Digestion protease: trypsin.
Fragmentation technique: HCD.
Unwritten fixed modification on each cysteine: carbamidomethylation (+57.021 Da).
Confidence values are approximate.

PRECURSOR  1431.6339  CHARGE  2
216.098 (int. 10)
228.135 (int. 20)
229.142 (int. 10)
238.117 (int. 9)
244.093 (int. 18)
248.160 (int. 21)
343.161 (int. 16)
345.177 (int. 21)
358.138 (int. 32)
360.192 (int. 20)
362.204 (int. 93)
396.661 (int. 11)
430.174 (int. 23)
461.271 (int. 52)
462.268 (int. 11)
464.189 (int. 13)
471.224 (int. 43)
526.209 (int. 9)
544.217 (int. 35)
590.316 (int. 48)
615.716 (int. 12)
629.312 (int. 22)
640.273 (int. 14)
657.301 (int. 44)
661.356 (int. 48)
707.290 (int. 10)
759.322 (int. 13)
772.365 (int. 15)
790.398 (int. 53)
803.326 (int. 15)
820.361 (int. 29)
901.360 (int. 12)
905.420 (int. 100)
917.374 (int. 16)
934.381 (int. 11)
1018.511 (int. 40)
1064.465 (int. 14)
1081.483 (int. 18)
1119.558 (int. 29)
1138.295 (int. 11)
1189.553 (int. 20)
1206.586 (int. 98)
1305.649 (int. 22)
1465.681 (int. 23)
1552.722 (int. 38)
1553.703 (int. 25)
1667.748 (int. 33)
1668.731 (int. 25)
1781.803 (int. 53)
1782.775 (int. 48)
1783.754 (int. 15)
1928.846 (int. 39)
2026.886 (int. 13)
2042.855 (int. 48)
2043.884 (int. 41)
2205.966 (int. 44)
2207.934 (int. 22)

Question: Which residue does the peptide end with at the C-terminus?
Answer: Residue: lysine (K).

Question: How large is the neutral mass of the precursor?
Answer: Mass (neutral) 2861.253 Da, computed as (m/z − 1.00728) × 2.

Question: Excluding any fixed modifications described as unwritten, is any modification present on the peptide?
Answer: Negative.

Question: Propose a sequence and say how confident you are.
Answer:
1. LNDQWYNFNDSCVSTIDEAEVNTK 99%

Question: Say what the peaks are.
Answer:
248.160  y2
362.204  y3
461.271  y4
590.316  y5
661.356  y6
790.398  y7
905.420  y8
1018.511  y9
1119.558  y10
1206.586  y11
1305.649  y12
1465.681  y13
1552.722  y14
1667.748  y15
1781.803  y16
1928.846  y17
2205.966  y19
228.135  b2
343.161  b3
471.224  b4
657.301  b5
820.361  b6
1081.483  b8
345.177  y3-NH3
1189.553  y11-NH3
640.273  b5-NH3
803.326  b6-NH3
917.374  b7-NH3
1064.465  b8-NH3
216.098  int. NT
244.093  int. DQ
358.138  int. NDQ
430.174  int. DQW
544.217  int. NDQW